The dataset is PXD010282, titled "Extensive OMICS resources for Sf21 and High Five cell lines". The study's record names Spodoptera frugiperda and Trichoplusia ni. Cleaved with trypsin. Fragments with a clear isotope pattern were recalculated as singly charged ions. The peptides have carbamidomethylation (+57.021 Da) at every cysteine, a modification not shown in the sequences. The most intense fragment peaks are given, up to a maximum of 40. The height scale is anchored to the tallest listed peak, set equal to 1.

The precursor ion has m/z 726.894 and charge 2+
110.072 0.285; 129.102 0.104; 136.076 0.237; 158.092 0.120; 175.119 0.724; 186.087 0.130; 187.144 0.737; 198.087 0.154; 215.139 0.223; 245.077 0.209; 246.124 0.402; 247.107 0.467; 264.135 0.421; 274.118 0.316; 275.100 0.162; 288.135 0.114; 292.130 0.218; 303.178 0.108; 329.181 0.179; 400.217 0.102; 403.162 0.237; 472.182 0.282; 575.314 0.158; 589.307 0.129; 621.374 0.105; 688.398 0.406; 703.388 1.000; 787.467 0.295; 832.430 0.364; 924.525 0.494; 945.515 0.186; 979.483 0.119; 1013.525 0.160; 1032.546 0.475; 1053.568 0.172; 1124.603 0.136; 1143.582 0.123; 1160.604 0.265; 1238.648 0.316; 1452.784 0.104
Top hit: TINAEHVLTALDR
Est. probability: 99%
Matched intensity: 46%
Bond coverage: 8 of 12
Observed mass: 1451.773 Da
Annotation:
110.072 0.285 "immonium H"; 129.102 0.104 "?"; 136.076 0.237 "?"; 158.092 0.120 "y1-NH3"; 175.119 0.724 "y1"; 186.087 0.130 "int. NA"; 187.144 0.737 "a2"; 198.087 0.154 "?"; 215.139 0.223 "b2"; 245.077 0.209 "?"; 246.124 0.402 "?"; 247.107 0.467 "?"; 264.135 0.421 "?"; 274.118 0.316 "?"; 275.100 0.162 "?"; 288.135 0.114 "?"; 292.130 0.218 "?"; 303.178 0.108 "?"; 329.181 0.179 "b3"; 400.217 0.102 "b4"; 403.162 0.237 "?"; 472.182 0.282 "?"; 575.314 0.158 "y5"; 589.307 0.129 "?"; 621.374 0.105 "?"; 688.398 0.406 "y6"; 703.388 1.000 "?"; 787.467 0.295 "y7"; 832.430 0.364 "?"; 924.525 0.494 "y8"; 945.515 0.186 "?"; 979.483 0.119 "?"; 1013.525 0.160 "?"; 1032.546 0.475 "b10-H2O"; 1053.568 0.172 "y9"; 1124.603 0.136 "y10"; 1143.582 0.123 "?"; 1160.604 0.265 "?"; 1238.648 0.316 "y11"; 1452.784 0.104 "precursor"